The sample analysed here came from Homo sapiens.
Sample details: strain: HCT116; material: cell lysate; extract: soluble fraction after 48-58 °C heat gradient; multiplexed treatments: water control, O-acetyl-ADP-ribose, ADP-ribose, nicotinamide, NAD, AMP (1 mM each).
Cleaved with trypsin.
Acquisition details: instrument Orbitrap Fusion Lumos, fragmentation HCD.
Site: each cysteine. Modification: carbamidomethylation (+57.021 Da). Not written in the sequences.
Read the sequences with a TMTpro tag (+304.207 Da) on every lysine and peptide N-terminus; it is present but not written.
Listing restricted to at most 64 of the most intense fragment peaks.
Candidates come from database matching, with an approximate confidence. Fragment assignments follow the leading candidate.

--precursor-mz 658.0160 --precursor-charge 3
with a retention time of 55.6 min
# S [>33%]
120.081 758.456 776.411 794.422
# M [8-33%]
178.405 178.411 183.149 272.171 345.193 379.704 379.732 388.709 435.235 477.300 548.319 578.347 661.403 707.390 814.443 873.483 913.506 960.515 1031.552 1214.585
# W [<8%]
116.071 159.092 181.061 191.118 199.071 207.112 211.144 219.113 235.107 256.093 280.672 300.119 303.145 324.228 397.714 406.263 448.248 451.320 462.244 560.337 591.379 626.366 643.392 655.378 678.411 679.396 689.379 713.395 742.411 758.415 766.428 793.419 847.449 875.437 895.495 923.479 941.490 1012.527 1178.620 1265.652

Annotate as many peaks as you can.
m/z 116.071: y1
m/z 272.171: y2
m/z 435.235: y3
m/z 548.319: y4
m/z 661.403: y5
m/z 758.456: y6
m/z 379.732: y6++
m/z 873.483: y7
m/z 960.515: y8
m/z 1031.552: y9
m/z 1178.620: y10
m/z 1265.652: y11
m/z 406.263: b1
m/z 477.300: b2
m/z 578.347: b3
m/z 707.390: b4
m/z 794.422: b5
m/z 941.490: b6
m/z 1012.527: b7
m/z 1214.585: b9
m/z 560.337: b3-H2O
m/z 689.379: b4-H2O
m/z 776.411: b5-H2O
m/z 923.479: b6-H2O
m/z 679.396: a4
m/z 766.428: a5
m/z 183.149: PI-CO internal
m/z 191.118: FA-CO internal
m/z 207.112: SF-CO internal
m/z 211.144: PI internal
m/z 219.113: FA internal
m/z 235.107: SF internal
m/z 300.119: SDP internal
m/z 324.228: PIL internal
m/z 643.392: PILYR internal
m/z 120.081: Imm-F

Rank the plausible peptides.
TATESFASDPILYRP
P(correct): 99%

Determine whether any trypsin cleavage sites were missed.
No site was missed.

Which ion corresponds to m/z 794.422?
You are looking at b5 at m/z 794.422, which corresponds to the first 5 residues (TATES), charge 1+.

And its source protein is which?
Pyruvate kinase PKM (PKM, P14618), residues 93 to 107.

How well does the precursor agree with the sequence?
The theoretical value, m/z 658.0164, yields a relative error of -0.6 ppm.